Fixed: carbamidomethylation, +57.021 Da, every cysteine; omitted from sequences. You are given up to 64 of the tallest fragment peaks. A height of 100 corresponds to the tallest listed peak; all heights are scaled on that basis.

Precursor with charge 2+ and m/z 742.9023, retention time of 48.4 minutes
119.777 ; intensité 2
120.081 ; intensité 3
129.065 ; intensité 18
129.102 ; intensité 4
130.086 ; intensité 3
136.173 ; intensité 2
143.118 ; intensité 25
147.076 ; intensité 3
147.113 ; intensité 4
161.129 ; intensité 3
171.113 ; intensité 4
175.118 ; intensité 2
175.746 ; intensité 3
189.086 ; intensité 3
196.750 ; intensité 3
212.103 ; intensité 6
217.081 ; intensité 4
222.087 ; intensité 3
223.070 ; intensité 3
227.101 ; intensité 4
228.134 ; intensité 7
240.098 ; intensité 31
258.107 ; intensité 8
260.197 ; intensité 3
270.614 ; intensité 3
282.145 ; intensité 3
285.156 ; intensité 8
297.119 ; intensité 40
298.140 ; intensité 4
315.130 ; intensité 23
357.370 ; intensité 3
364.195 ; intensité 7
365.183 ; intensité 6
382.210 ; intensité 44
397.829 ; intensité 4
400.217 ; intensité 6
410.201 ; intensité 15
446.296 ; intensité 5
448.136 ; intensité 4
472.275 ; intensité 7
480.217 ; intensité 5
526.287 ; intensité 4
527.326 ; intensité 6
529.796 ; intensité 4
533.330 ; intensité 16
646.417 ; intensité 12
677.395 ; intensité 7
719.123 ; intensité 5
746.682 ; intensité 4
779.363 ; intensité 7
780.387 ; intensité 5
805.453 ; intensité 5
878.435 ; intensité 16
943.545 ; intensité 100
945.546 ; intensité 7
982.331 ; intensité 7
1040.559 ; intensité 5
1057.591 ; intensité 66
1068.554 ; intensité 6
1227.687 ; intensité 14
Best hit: EQGINPEALSSVIK (almost certain, 99%)
Modifications: none | Monoisotopic mass: 1483.7882 Da | Precursor mass error: +1.2 ppm | Explained intensity: 72% | Cleavages seen: 9 of 13
Labelled peaks: 943.545 is y9, 1057.591 is y10, 382.210 is int(GINP), 297.119 is b3-H2O, 240.098 is b2-H2O, 143.118 is int(GI-CO), 315.130 is b3, 533.330 is y5, 410.201 is b4-H2O, 1227.687 is y12, 646.417 is y6, 285.156 is int(GIN), 258.107 is b2, 228.134 is int(IN), 472.275 is y9^2+, 212.103 is int(NP), 1040.559 is y10-NH3, 446.296 is y4, 171.113 is int(GI), 227.101 is int(PE), 147.113 is y1, 298.140 is int(PEA), 129.102 is y1-H2O, 260.197 is y2, 130.086 is y1-NH3

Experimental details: The sample material stems from Homo sapiens. The method of fragmentation was HCD.